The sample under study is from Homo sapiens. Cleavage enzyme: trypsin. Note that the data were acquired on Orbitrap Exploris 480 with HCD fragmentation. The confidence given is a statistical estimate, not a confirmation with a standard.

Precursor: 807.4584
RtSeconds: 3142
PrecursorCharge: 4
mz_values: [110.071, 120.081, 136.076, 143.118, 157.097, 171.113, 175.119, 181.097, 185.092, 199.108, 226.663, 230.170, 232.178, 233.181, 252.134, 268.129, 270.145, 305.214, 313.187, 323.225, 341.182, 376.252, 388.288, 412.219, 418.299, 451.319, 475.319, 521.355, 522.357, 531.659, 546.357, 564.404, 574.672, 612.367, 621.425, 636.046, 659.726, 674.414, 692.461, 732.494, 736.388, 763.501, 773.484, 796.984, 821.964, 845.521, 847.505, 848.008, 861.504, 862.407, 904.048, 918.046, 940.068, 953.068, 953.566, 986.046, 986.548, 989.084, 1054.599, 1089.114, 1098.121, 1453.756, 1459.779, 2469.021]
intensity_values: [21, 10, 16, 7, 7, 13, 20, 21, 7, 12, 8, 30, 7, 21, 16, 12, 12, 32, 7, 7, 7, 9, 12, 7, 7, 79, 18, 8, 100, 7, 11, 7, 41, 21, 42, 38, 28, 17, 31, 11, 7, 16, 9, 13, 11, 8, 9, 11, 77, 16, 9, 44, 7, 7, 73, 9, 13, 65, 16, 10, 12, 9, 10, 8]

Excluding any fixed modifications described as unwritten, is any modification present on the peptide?
Reportable modification: yes; a TMTpro tag on the N-terminus, a TMTpro tag on K2 and a TMTpro tag on K23.

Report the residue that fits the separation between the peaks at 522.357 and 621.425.
Gap 99.068: valine (V), residue mass 99.068.

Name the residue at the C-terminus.
Lysine, written K.

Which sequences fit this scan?
(+304.21)-RK(+304.21)GAILSEEELAAMSPTAAAVAK(+304.21)
Probability correct: 90%

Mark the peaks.
internal-AV-CO = 143.118 | internal-SP-CO = 157.097 | internal-AV = 171.113 | internal-PT-H2O = 181.097 | internal-SP = 185.092 | internal-PT = 199.108 | internal-PTA-H2O = 252.134 | internal-PTA = 270.145 | whole tag = 305.214 | internal-AAAV = 313.187 | internal-PTAA = 341.182 | internal-PTAAA = 412.219 | y1 = 451.319 | y2 = 522.357 | b9^3+ = 531.659 | b10^3+ = 574.672 | b11^3+ = 612.367 | y3 = 621.425 | b12^3+ = 636.046 | b13^3+ = 659.726 | y4 = 692.461 | y5 = 763.501 | b9^2+ = 796.984 | b10^2+ = 861.504 | b11^2+ = 918.046 | b12^2+ = 953.566 | b13^2+ = 989.084 | b14^2+ = 1054.599 | b15-H2O^2+ = 1089.114 | b15^2+ = 1098.121

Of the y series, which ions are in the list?
y1, y2, y3, y4 and y5.

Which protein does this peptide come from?
Nucleoprotein TPR (TPR, P12270), residues 365 to 387.

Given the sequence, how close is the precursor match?
Error in ppm: -16.5 (calculated m/z 807.4717).

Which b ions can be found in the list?
b9, b10, b11, b12, b13, b14 and b15.